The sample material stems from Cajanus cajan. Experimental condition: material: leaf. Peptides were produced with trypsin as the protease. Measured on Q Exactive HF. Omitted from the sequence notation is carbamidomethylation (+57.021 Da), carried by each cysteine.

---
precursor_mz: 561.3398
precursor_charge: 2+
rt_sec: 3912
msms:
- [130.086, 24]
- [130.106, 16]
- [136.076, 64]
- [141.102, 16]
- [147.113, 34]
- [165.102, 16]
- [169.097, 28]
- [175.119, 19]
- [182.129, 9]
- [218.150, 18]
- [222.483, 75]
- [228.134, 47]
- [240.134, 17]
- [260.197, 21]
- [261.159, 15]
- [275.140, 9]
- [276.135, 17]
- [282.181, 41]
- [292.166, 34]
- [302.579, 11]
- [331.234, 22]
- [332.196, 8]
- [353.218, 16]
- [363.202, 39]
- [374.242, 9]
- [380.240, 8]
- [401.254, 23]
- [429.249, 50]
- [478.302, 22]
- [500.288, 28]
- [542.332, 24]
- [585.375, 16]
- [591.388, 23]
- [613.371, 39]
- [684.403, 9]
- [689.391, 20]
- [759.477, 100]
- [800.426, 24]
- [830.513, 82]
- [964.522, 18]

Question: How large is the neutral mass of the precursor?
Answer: 1120.665 Da = 2 × (m/z − 1.00728).

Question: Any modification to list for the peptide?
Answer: Modifications to report: none.

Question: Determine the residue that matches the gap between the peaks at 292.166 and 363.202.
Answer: Taking the difference yields 71.036, in agreement with alanine (A), residue mass 71.037.

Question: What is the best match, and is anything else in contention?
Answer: YKAPALFLAK, high, 99%

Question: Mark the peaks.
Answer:
  147.113 y1
  218.150 y2
  331.234 y3
  478.302 y4
  591.388 y5
  759.477 y7
  380.240 y7^2+
  830.513 y8
  292.166 b2
  363.202 b3
  130.086 y1-17
  275.140 b2-17
  141.102 int(AP-28)
  169.097 int(AP)
  240.134 int(APA)
  261.159 int(LF)
  282.181 int(PAL)
  332.196 int(ALF)
  353.218 int(APAL)
  374.242 int(LFL)
  429.249 int(PALF)
  542.332 int(PALFL)
  613.371 int(PALFLA)
  136.076 Imm-Y

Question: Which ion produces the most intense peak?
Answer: Ion: y7. m/z: 759.477. Corresponds to the last 7 residues (PALFLAK), charge 1+.